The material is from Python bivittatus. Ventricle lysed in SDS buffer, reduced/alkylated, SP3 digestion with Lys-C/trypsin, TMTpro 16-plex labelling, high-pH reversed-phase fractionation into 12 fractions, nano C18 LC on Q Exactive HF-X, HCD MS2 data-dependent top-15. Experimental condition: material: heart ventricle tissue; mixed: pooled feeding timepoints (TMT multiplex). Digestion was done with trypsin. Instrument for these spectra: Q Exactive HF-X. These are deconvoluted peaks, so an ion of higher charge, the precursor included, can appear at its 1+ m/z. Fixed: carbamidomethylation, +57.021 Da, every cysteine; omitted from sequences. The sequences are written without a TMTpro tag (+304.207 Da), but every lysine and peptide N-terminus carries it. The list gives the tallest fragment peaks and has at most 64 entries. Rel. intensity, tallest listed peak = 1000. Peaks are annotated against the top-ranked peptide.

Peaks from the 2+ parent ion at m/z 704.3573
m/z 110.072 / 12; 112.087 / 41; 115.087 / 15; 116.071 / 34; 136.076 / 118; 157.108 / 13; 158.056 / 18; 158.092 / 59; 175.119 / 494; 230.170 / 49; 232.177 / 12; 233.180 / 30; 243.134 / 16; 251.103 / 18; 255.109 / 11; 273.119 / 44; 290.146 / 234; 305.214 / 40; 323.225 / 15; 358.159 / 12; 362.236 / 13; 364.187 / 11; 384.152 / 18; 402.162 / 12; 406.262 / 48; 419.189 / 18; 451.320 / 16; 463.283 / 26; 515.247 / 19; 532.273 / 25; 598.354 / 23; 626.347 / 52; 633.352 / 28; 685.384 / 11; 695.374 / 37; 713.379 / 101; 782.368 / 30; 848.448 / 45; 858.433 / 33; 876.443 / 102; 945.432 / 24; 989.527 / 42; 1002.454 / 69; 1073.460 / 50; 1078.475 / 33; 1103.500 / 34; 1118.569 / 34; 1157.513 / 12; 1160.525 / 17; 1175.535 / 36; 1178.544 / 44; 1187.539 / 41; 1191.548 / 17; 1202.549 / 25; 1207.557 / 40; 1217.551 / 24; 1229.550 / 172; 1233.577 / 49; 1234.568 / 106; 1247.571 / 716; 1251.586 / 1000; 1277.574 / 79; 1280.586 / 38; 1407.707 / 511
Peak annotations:
ion	m/z
y1	175.12
y2	290.15
y3	419.19
y4	532.27
y6	782.37
y7	945.43
y8	1002.45
b1	406.26
b2	463.28
b3	626.35
b4	713.38
b5	876.44
b6	989.53
b7	1118.57
y1-H2O	157.11
y1-NH3	158.09
y2-NH3	273.12
y3-NH3	402.16
y4-NH3	515.25
b5-H2O	858.43
a3	598.35
a4	685.38
a5	848.45
prec	1407.71
LED internal	358.16
SYL internal	364.19
imm R-NH3	112.09
imm Y	136.08
cleaved tag	305.21
ID: TGYSYLEDR
Certainty: 0.99
Mods: only the fixed ones
Molecular formula: C56[13C]7H95N13[15N]2O21
Theoretical neutral mass: 1406.7002 Da
Matched intensity: 44%
Source protein: Protein phosphatase 1 regulatory subunit (PPP1R12A, A0A9F5JCV6)
Residues: 940-948
Order not shown by the fragments: none